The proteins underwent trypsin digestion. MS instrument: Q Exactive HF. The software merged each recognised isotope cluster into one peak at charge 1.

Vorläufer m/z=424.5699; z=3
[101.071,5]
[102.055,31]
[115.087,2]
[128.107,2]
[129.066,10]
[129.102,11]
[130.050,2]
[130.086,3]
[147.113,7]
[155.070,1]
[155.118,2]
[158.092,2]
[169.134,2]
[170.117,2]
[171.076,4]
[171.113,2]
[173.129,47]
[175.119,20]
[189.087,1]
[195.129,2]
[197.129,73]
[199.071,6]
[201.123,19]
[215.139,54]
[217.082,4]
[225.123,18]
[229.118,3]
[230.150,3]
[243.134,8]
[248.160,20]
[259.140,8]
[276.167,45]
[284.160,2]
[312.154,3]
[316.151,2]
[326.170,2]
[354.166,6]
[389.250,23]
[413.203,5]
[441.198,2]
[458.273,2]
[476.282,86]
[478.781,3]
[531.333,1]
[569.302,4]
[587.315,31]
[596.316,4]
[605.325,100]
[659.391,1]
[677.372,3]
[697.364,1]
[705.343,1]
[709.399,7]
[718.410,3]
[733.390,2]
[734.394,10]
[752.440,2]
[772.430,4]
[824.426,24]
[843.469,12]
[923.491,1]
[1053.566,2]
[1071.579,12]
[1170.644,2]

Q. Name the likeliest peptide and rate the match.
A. TVDLAGRPVDTK, probability 0.99

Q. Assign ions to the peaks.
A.
y1-H2O: 129.102
y1-NH3: 130.086
y1: 147.113
a2: 173.129
b2: 201.123
y2-H2O: 230.150
y2: 248.160
b3: 316.151
y9 2+: 478.781
y7: 772.430
y8: 843.469
y10-H2O: 1053.566
y10: 1071.579
y11: 1170.644

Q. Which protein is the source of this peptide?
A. RDD family protein (NVIE_011420, A0A060HQC1), residues 101 to 112.

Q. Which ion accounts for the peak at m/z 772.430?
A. It is y7 at m/z 772.430: the last 7 residues (GRPVDTK), charge 1+.